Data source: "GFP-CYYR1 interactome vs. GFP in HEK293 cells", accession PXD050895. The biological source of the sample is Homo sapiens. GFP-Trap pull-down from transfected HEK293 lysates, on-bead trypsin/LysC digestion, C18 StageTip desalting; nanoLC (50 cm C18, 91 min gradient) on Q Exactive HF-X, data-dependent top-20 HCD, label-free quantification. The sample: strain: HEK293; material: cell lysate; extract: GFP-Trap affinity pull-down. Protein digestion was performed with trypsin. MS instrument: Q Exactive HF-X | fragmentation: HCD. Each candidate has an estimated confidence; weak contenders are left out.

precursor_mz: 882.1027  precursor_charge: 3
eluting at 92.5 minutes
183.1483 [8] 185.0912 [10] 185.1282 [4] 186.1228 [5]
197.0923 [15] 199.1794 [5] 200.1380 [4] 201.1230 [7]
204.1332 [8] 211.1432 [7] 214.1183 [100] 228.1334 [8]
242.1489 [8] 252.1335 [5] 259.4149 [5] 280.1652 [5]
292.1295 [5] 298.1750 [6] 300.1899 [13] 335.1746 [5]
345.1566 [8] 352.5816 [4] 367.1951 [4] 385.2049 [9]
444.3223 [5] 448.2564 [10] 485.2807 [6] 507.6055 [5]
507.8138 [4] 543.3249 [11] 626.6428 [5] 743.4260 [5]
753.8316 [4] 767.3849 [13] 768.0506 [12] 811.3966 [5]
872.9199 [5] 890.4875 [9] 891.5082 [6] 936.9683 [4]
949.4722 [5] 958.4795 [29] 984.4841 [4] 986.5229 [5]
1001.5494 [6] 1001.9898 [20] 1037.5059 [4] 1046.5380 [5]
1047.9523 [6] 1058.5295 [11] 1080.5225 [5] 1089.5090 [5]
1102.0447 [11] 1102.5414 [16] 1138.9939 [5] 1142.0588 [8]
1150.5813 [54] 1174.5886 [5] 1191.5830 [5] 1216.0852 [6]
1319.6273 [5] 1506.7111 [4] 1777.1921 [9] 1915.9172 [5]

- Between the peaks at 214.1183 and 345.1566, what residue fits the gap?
  Observed 131.0383, residue mass 131.0405, matched to methionine (M).

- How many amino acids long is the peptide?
  The peptide has 23 residues.

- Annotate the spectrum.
  b2: 214.1183
y20 2+: 1150.5813
y16 2+: 958.4795
y17 2+: 1001.9898
y9-H2O: 1102.5414
b2-NH3: 197.0923
y20 3+: 767.3849
y19 2+: 1102.0447
y18 2+: 1058.5295
y4: 448.2564
PS internal: 185.0912
PSLS internal: 385.2049
b3: 345.1566
y2: 204.1332
y20-NH3 2+: 1142.0588
SL internal: 201.1230
PSL internal: 298.1750
y21 2+: 1216.0852
y3: 335.1746
y16: 1915.9172
a2: 186.1228
y10: 1191.5830
PSL-H2O internal: 280.1652
y11: 1319.6273
y16-H2O 2+: 949.4722
b14-H2O: 1506.7111

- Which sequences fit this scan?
  VNMPSLSPAELWQATNRWDLMGK (confidence 99%)